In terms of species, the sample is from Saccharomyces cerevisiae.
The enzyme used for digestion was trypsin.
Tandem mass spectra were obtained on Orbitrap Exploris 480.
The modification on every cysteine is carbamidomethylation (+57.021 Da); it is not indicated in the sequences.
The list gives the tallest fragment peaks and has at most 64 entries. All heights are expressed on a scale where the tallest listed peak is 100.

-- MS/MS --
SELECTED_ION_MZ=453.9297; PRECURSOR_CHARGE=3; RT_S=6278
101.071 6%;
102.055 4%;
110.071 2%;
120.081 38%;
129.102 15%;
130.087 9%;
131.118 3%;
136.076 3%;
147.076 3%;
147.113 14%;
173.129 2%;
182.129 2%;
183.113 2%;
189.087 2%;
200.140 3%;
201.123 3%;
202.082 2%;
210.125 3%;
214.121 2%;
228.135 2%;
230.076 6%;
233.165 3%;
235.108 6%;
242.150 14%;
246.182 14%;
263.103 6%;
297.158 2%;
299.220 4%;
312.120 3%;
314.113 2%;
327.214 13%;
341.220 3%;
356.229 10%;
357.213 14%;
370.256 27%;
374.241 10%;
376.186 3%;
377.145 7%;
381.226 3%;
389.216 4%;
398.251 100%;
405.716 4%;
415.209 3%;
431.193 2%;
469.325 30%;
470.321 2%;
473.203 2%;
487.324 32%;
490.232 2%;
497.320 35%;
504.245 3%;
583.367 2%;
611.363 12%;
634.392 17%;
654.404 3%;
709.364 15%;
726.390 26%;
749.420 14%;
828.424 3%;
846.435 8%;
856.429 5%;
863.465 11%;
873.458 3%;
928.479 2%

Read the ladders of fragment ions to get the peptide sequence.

A precursor at m/z 453.9297 with charge 3+ means a neutral mass of 1358.767 Da.

y series, C-terminal residue first, counted from water plus a proton (19.018):
y1 147.113: +128.095 = K
y2 246.182: +99.069 = V
y3 374.241: +128.059 = Q
y4 487.324: +113.083 = L/I
y5 634.392: +147.068 = F
y6 749.420: +115.028 = D
y7 863.465: +114.045 = N
The gap from the last y ion to the whole peptide (MH+) is 496.31, which corresponds to a gap of unknown composition

The b ladder begins at 1.007 (a proton) and is read from the N-terminus:
b? 327.214: +326.207 = a gap of unknown composition
b? 398.251: +71.037 = A
b? 497.320: +99.069 = V
b? 611.363: +114.043 = N
b? 726.390: +115.027 = D
b? 873.458: +147.068 = F

These singly charged ions give only part of the sequence: (326.207 Da)AVNDFLQVK. L = Leu or Ile.

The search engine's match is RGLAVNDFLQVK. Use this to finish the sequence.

- RGL: calculated 326.207, observed 326.207
Calculated mass 1358.767 Da; observed 1358.767 Da.

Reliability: 99%
Peak annotations:
  101.071 imm Q
  120.081 imm F
  129.102 y1-H2O
  130.087 y1-NH3
  147.113 y1
  200.140 int QV-CO
  202.082 int ND-CO
  214.121 int VN
  228.135 int QV
  230.076 int ND
  235.108 int DF-CO
  242.150 int LQ
  246.182 y2
  263.103 int DF
  299.220 a3
  327.214 b3
  341.220 int LQV
  356.229 y3-H2O
  357.213 y3-NH3
  370.256 a4
  374.241 y3
  376.186 int DFL
  377.145 int NDF
  381.226 b4-NH3
  389.216 int FLQ
  398.251 b4
  469.325 a5
  487.324 y4
  490.232 int NDFL
  497.320 b5
  504.245 int DFLQ
  583.367 a6
  611.363 b6
  634.392 y5
  709.364 b7-NH3
  726.390 b7
  749.420 y6
  846.435 y7-NH3
  856.429 b8-NH3
  863.465 y7
  873.458 b8